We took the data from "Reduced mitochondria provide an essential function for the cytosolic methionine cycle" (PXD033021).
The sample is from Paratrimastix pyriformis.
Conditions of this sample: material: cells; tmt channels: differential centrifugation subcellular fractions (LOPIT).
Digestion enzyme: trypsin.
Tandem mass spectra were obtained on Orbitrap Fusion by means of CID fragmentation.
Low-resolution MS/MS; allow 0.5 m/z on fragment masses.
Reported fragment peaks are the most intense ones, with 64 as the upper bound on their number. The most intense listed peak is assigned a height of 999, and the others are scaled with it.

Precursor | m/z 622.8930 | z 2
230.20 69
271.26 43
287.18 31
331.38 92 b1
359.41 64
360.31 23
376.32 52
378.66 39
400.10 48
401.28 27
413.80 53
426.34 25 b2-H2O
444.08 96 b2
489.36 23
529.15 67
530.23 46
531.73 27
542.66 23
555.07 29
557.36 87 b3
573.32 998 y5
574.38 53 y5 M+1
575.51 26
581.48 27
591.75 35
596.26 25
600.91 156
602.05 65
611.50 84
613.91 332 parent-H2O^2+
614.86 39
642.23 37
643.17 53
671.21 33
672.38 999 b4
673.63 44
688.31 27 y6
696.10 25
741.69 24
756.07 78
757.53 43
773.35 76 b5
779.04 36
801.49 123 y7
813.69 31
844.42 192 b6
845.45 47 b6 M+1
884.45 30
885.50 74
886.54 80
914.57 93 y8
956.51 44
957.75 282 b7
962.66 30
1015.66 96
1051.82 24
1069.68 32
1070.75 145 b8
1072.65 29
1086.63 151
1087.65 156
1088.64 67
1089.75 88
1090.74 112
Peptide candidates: {"[TMT6plex]-TILDTAILR": "almost certain, 99%"}
Modified residues: a TMT 6/10/11-plex tag on the N-terminus
Calculated mass: 1243.7703 Da
Mass error: +0.9 ppm
Matched intensity: 59%
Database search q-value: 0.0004
Protein match: Conditioned medium factor receptor 1 (PAPYR_8008, A0ABQ8UBP1)
Residues: 107-115
Protein's organism: Paratrimastix pyriformis
Observed mass: 1243.771 Da